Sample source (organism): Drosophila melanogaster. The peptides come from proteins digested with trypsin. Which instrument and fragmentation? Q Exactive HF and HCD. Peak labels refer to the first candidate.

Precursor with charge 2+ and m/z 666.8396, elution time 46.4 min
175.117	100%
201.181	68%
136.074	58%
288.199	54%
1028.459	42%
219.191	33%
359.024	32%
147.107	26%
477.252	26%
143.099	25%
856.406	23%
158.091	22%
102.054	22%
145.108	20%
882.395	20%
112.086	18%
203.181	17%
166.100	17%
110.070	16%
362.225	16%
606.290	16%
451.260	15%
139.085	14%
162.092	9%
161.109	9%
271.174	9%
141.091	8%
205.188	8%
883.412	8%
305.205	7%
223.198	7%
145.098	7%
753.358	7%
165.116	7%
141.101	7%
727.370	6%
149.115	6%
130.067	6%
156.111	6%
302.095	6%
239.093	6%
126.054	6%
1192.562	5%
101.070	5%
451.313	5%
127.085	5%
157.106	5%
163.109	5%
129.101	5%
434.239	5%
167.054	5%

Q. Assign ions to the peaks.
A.
175.117 → y1
136.074 → immonium Y
288.199 → y2
477.252 → b2
856.406 → y6
158.091 → y1-NH3
102.054 → immonium E
882.395 → b5
112.086 → immonium R-NH3
362.225 → b1
606.290 → b3
451.260 → y3
271.174 → y2-NH3
305.205 → cleaved tag
753.358 → b4
727.370 → y5
157.106 → y1-H2O
434.239 → y3-NH3

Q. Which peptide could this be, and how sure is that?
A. (+304.21)-GDEFEYLR (99%)

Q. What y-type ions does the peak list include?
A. y1, y2, y3, y5 and y6.

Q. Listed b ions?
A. b1, b2, b3, b4 and b5.

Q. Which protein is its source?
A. Cytosol aminopeptidase (S-Lap2, Q9VSM7), residues 516 to 523.

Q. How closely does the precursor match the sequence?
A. Compared with the calculated m/z (666.8405), the error amounts to -1.3 ppm.